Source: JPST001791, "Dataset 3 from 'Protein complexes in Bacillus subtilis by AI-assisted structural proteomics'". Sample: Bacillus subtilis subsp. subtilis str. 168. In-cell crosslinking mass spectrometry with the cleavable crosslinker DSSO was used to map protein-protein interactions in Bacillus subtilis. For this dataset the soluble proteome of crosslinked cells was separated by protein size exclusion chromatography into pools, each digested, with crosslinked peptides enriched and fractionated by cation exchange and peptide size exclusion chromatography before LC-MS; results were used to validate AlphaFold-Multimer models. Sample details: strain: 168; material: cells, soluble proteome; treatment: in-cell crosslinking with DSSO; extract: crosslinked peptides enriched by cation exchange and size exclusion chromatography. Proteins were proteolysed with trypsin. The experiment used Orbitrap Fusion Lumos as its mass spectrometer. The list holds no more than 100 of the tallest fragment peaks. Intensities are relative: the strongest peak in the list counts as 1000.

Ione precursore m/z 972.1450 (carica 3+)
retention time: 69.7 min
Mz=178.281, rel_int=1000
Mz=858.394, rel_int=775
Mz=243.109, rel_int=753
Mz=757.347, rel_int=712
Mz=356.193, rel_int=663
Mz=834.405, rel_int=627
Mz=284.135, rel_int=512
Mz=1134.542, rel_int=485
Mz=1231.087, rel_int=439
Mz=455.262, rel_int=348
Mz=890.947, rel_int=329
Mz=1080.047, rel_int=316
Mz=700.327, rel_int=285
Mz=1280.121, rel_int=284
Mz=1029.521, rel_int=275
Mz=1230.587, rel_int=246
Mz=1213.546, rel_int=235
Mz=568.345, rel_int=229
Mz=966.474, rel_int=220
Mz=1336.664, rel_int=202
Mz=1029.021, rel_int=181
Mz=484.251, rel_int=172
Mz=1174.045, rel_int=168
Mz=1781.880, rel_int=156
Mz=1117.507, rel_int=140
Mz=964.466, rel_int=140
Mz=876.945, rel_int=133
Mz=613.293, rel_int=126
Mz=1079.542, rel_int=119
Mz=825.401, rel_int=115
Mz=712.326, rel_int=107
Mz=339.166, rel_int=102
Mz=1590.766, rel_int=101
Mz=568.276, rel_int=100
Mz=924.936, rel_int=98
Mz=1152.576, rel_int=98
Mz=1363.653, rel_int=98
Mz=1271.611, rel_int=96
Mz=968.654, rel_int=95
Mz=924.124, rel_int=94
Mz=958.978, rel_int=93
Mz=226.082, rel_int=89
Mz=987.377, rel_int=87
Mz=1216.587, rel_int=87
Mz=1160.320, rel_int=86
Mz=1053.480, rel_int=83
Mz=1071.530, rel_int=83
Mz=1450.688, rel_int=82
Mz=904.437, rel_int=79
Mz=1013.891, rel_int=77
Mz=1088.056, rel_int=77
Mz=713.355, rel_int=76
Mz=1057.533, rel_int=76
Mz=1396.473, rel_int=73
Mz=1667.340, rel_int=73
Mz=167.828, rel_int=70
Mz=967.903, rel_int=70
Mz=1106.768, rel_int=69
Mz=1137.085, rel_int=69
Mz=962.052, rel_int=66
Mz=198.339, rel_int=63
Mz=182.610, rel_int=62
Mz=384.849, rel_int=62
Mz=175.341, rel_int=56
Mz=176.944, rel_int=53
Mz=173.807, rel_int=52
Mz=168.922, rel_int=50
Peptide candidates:
1) NQLVLIEQEHNFSDIYITGSESIHGA - firm
Molecular formula: C128H196N34O44
Calculated mass: 2913.4145 Da
Explained intensity: 65%
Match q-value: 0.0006
Protein's organism: Bacillus subtilis
Measured neutral mass: 2913.413 Da
Peak identities: y3+ 284.135, y5+ 484.251, y6+ 613.293, y7+ 700.327, y8+ 757.347, y9+ 858.394, y11+ 1134.542, y20++ 1117.507, y21++ 1174.045, y22++ 1230.587, y23++ 1280.121, y24++ 1336.664, b2+ 243.109, b3+ 356.193, b4+ 455.262, b5+ 568.345, b14++ 834.405, b15++ 890.947, b17++ 1029.021, b18++ 1079.542, y23-NH3++ 1271.611, b2-NH3+ 226.082, b3-NH3+ 339.166, b14-H2O++ 825.401, prec-NH3+++ 966.474, b17++ isotope 1029.521, y22++ isotope 1231.087